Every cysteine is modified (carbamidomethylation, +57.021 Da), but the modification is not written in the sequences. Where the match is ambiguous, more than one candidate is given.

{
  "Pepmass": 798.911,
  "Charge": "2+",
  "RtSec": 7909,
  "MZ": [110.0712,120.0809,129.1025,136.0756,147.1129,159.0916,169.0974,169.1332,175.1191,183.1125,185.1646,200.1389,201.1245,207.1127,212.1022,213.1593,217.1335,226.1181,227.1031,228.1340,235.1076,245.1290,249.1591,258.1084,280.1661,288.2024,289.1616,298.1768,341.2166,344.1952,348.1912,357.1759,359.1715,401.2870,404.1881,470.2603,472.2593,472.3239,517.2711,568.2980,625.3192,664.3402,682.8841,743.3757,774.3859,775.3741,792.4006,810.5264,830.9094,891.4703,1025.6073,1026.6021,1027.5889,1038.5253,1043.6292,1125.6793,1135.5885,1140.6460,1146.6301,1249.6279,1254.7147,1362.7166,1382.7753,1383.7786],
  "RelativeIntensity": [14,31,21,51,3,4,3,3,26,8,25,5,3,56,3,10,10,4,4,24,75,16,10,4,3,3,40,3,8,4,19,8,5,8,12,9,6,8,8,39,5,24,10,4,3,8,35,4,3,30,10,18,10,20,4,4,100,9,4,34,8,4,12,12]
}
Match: AYINPFVQFIDGGR (very high, 99%)
PTMs: none; Chemical formula: C75H109N19O20; Matched intensity: 68%; Bond coverage: 10 of 13; Protein: Protein transport protein Sec24C (NEMVEDRAFT_v1g103120, A7S3D9); Position in protein: 269-282; Observed mass: 1595.807 Da; Order taken from the database: A1-Y2, P5-F6
Peak identities: y1 175.1191, y3 289.1616, y4 404.1881, y5 517.2711, y6 664.3402, y7 792.4006, y8 891.4703, y10 1135.5885, y10^2 568.2980, y11 1249.6279, y11^2 625.3192, y12 1362.7166, b2 235.1076, b3 348.1912, y7-18 774.3859, y7-17 775.3741, a2 207.1127, int IN-28 200.1389, int NP 212.1022, int PF-28 217.1335, int IN 228.1340, int PF 245.1290, int PFV 344.1952, int NPF 359.1715, Imm-F 120.0809, Imm-Y 136.0756

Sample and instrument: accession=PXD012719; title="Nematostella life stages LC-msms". Sample species: Nematostella vectensis. Digestion of the proteins employed trypsin. Measured on Q Exactive (HCD).